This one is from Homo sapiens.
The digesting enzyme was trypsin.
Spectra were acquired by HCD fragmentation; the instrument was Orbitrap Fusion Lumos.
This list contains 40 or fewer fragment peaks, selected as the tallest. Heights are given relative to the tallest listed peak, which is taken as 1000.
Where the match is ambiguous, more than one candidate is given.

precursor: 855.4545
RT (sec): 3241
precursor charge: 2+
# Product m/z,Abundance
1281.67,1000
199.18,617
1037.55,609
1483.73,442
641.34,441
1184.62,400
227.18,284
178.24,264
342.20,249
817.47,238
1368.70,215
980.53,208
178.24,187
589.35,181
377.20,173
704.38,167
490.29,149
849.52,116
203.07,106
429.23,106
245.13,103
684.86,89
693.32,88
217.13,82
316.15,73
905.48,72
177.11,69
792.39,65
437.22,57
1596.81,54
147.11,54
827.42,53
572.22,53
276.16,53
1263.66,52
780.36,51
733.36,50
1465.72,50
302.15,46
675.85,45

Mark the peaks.
147.11 y1, 199.18 a2, 203.07 internal-DS, 217.13 internal-PF-CO, 227.18 b2, 245.13 internal-PF, 276.16 y2, 302.15 internal-PFG, 316.15 internal-LDS, 342.20 b3, 377.20 y3, 429.23 b4, 490.29 y4, 589.35 y5, 641.34 y11 2+, 675.85 y12-H2O 2+, 684.86 y12 2+, 693.32 internal-PFGYLD, 704.38 y6, 733.36 y13-H2O 2+, 817.47 y7, 980.53 y8, 1037.55 y9, 1184.62 y10, 1263.66 y11-H2O, 1281.67 y11, 1368.70 y12, 1465.72 y13-H2O, 1483.73 y13, 1596.81 y14

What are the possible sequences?
LLDSPFGYLDVLTEK [0.99]

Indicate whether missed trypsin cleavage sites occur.
No.

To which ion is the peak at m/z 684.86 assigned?
The peak at m/z 684.86 is assigned to y12 2+, which represents the last 12 residues (SPFGYLDVLTEK), charge 2+.